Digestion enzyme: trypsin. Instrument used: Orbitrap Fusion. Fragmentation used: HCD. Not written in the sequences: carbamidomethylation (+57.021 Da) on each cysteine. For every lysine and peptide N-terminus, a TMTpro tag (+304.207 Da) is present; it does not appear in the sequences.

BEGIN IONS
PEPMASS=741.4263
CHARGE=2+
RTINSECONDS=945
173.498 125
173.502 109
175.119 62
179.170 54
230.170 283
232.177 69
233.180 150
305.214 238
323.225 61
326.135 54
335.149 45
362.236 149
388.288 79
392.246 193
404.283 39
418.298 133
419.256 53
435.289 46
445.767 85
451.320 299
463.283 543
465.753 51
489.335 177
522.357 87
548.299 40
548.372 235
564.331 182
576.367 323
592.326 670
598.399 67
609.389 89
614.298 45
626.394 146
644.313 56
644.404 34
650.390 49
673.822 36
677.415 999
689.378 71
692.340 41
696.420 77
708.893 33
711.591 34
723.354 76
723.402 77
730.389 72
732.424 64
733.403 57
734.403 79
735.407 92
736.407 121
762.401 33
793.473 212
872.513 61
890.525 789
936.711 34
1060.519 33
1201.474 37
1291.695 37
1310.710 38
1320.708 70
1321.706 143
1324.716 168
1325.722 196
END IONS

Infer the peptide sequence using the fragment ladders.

Taking the precursor at m/z 741.4263 with its charge of 2+, we get a neutral mass of 1480.838 Da.

y ladder, read from the C-terminal end, beginning with water plus a proton (19.018):
y1 451.320: +432.302 = K(+304.21)
y2 522.357: +71.037 = A
y3 609.389: +87.032 = S
y4 696.420: +87.031 = S
y5 793.473: +97.053 = P
y6 890.525: +97.052 = P
From the end of the y ladder to the whole peptide (MH+): 591.32 = tentatively T + W, after taking off the terminal +304.21, order unknown

b series read N-terminus first; origin at a proton (1.007):
b1 362.236: +361.229 = G with the terminal +304.21
b2 463.283: +101.047 = T
b3 592.326: +129.043 = E
b4 689.378: +97.052 = P

The spectrum is assigned to GTEPPSSAK, calculated mass 1480.838 Da.

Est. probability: 99%
Peak annotations: 305.214 = cleaved tag; 362.236 = b1; 435.289 = a2; 445.767 = y6 2+; 451.320 = y1; 463.283 = b2; 522.357 = y2; 564.331 = a3; 592.326 = b3; 609.389 = y3; 689.378 = b4; 696.420 = y4; 732.424 = parent-H2O 2+; 793.473 = y5; 872.513 = y6-H2O; 890.525 = y6